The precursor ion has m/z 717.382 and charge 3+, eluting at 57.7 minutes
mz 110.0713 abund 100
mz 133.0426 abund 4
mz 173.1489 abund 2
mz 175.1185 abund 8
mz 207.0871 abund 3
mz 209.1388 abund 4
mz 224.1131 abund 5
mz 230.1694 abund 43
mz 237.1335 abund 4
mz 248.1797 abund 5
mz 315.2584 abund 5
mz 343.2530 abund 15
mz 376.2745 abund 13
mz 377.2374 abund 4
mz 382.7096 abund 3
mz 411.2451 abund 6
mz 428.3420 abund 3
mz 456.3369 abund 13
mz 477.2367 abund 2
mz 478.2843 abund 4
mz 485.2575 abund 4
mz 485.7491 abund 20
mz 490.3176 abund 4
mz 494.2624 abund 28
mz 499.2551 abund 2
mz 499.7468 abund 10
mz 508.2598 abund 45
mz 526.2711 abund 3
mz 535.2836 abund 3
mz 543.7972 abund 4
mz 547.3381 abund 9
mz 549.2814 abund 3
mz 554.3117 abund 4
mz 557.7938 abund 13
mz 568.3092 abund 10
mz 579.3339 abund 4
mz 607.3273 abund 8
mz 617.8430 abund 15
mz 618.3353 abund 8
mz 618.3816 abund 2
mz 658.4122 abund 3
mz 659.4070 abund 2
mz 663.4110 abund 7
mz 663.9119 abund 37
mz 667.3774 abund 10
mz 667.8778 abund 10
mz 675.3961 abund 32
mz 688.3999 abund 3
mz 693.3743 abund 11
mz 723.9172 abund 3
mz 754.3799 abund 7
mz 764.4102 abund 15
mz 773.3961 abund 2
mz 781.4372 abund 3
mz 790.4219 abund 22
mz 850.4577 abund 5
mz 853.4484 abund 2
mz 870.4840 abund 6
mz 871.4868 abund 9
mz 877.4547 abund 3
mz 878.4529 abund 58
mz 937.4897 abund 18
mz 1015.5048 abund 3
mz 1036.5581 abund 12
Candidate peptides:
* [TMT6plex]-FTTNANHVVFN[Deamidated]GAGNK[TMT6plex] (prob. 0.99)
Elemental formula: C90[13C]8H150N24[15N]2O28; Intensity explained: 62%; Backbone bonds with an ion: 14 of 15; Protein match: WD repeat and HMG-box DNA-binding protein 1 (Wdhd1, P59328); Position in protein: 93-108
Assigned peaks:
110.07 → imm H
209.14 → internal HV-CO
230.17 → tag ion
237.13 → internal HV
376.27 → y(1)
377.24 → b(1)
478.28 → b(2)
490.32 → y(2)
499.26 → b(7)-H2O²⁺
499.75 → b(7)-NH3²⁺
508.26 → b(7)²⁺
547.34 → y(3)
549.28 → b(8)-NH3²⁺
557.79 → b(8)²⁺
579.33 → b(3)
607.33 → b(9)²⁺
675.40 → y(5)
693.37 → b(4)
764.41 → b(5)
773.40 → y(6)-NH3
790.42 → y(6)
850.46 → a(6)
878.45 → b(6)
937.49 → y(7)
1015.50 → b(7)
1036.56 → y(8)

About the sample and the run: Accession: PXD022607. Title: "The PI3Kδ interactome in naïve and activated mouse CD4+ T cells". The sample analysed here came from Mus musculus. Conditions of this sample: material: CD4+ T cell blasts; extract: streptavidin affinity purification; mixed: p110δ-AviTag vs control pull-down, unstimulated vs TCR-stimulated. The digesting enzyme was trypsin. Which instrument and fragmentation? Q Exactive Plus and HCD.